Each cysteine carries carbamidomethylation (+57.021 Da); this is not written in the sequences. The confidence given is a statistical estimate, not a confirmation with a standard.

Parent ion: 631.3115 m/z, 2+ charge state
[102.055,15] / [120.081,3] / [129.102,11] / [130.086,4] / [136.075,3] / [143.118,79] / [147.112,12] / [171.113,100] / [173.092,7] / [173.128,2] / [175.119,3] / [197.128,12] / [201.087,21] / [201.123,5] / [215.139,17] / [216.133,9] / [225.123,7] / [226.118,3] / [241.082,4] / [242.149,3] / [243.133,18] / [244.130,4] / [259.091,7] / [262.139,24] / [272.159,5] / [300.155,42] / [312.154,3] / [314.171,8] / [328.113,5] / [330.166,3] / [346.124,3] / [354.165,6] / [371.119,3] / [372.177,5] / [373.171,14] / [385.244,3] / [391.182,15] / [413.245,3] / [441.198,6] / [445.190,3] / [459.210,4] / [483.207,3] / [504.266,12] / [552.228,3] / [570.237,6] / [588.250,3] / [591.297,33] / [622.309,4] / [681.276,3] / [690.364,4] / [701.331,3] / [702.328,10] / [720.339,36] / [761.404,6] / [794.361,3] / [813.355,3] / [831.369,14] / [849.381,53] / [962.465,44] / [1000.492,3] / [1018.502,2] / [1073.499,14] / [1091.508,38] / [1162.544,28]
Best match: VAELEESLEDK 0.99
Mods: none | Formula: C53H88N12O23 | Explained intensity: 89% | Cleavages seen: 10 of 10 | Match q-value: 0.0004 | Organism: Dictyostelium discoideum | Precursor neutral mass: 1260.608 Da
Labelled peaks: b2 (171.113), a2 (143.118), y7 (849.381), y8 (962.465), b3 (300.155), y9 (1091.508), y6 (720.339), y5 (591.297), y10 (1162.544), y2 (262.139), internal-AE (201.087), internal-EL (243.133), internal-EL-28 (215.139), imm(E) (102.055), y3 (391.182), y7-18 (831.369), y9-18 (1073.499), y3-18 (373.171), y4 (504.266), y1 (147.112), y1-18 (129.102), y6-18 (702.328), internal-AEL (314.171), internal-EE (259.091), internal-EL-18 (225.123), internal-AE-28 (173.092), internal-ELE-18 (354.165), internal-SL (201.123), internal-ELE (372.177), internal-EES-18 (328.113), a3 (272.159), y2-18 (244.130), y1-17 (130.086), parent-18^2 (622.309), internal-EE-18 (241.082), internal-LEES (459.210), internal-EES (346.124), internal-ESL-18 (312.154), internal-SLED (445.190), internal-ESL (330.166), internal-SL-28 (173.128)

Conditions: Species in the dataset: Dictyostelium discoideum and Salmonella enterica subsp. enterica serovar Typhimurium str. 14028S. Recorded for this sample: fraction: gel slice 3. Proteolysis: trypsin. How were the spectra acquired? On Q Exactive, using HCD.